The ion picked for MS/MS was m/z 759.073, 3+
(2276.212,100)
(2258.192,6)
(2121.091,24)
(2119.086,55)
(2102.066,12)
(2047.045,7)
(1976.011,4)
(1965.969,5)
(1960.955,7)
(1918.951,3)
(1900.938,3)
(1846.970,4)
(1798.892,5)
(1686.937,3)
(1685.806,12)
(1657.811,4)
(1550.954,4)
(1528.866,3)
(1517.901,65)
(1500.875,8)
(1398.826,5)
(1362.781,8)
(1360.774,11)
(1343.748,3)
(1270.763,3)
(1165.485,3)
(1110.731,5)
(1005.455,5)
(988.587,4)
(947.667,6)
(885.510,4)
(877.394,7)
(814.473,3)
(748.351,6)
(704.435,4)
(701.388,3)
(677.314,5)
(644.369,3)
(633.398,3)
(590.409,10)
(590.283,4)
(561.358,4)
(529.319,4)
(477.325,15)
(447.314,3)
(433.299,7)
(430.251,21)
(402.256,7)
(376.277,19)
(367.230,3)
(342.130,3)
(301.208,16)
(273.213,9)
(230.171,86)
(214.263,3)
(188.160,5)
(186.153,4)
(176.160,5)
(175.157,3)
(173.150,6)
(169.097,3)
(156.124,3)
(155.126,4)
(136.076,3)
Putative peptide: [+229.1629]-AEC[+57.0215]SAEQC[+57.0215]YK[+229.1629]ITK[+229.1629]
Match probability: 0.99
Formula: C89[13C]12H166N21[15N]3O30S2; Monoisotopic mass: 2274.1957 Da; Share of listed intensity explained: 38%; Protein: NADP-dependent malic enzyme (ME1, P48163); Protein positions: 413-425; Measured neutral mass: 2274.197 Da
Marked peaks: 136.076 (Y immonium) | 230.171 (intact tag) | 273.213 (a1) | 301.208 (b1) | 376.277 (y1) | 402.256 (a2) | 430.251 (b2) | 477.325 (y2) | 590.283 (b3) | 590.409 (y3) | 677.314 (b4) | 748.351 (b5) | 877.394 (b6) | 947.667 (y4) | 1005.455 (b7) | 1110.731 (y5) | 1165.485 (b8) | 1270.763 (y6) | 1398.826 (y7) | 1657.811 (a10) | 1685.806 (b10) | 1798.892 (b11)

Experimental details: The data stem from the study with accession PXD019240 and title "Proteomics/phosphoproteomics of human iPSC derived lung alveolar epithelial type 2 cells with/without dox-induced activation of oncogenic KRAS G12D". This sample is of Homo sapiens origin. Sample details: strain: iPSC line with NKX2-1 GFP and SFTPC tdTomato reporters; material: iPSC-derived alveolar epithelial type 2 cells; genotype: doxycycline-inducible KRAS G12D in AAVS1; extract: whole proteome; tmt mix: doxycycline vs vehicle. The digest was prepared with trypsin. Which instrument? Q Exactive HF-X. The software merged each recognised isotope cluster into one peak at charge 1.